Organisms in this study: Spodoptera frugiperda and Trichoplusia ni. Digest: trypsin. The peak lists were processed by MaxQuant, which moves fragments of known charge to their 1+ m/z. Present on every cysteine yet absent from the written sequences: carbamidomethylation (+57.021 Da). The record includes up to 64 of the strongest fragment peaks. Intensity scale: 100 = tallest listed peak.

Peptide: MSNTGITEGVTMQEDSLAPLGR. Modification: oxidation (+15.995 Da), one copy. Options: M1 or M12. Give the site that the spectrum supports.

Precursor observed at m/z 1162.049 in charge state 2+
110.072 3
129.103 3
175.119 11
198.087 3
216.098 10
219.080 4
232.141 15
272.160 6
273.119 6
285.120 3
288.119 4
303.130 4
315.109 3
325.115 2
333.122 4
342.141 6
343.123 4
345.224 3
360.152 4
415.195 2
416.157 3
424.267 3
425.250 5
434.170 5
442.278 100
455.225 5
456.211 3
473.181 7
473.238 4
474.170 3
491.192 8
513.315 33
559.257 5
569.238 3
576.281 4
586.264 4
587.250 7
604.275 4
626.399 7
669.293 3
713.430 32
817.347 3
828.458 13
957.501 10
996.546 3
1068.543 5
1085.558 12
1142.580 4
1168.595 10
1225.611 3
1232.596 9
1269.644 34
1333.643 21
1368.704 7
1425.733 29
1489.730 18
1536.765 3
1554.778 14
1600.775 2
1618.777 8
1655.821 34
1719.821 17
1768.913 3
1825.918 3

y(12) at 1333.643, y(14) at 1489.730 and y(16) at 1719.821: consistent with M12, not with M1. Modified at M12: MSNTGITEGVTM[+15.9949]QEDSLAPLGR.

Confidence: secure
Fragment ions: 175.12 y(1), 232.14 y(2), 345.22 y(3), 442.28 y(4), 513.32 y(5), 626.40 y(6), 713.43 y(7), 828.46 y(8), 957.50 y(9), 1085.56 y(10), 1232.60 y(11), 1333.64 y(12), 1489.73 y(14), 1618.78 y(15), 1719.82 y(16), 219.08 b(2), 333.12 b(3), 434.17 b(4), 491.19 b(5), 604.28 b(6), 424.27 y(4)-H2O, 425.25 y(4)-NH3, 1168.60 y(11)-CH4SO, 1269.64 y(12)-CH4SO, 1368.70 y(13)-CH4SO, 1425.73 y(14)-CH4SO, 1554.78 y(15)-CH4SO, 1600.78 y(15)-H2O, 1655.82 y(16)-CH4SO, 1768.91 y(17)-CH4SO, 1825.92 y(18)-CH4SO, 315.11 b(3)-H2O, 416.16 b(4)-H2O, 473.18 b(5)-H2O, 474.17 b(5)-NH3, 586.26 b(6)-H2O, 587.25 b(6)-NH3, 817.35 b(8)-NH3, 576.28 a(6), 198.09 internal-NT-H2O, 216.10 internal-NT, 272.16 internal-TGI, 273.12 internal-NTG, 285.12 internal-SNT-H2O, 288.12 internal-TEG, 303.13 internal-SNT, 360.15 internal-SNTG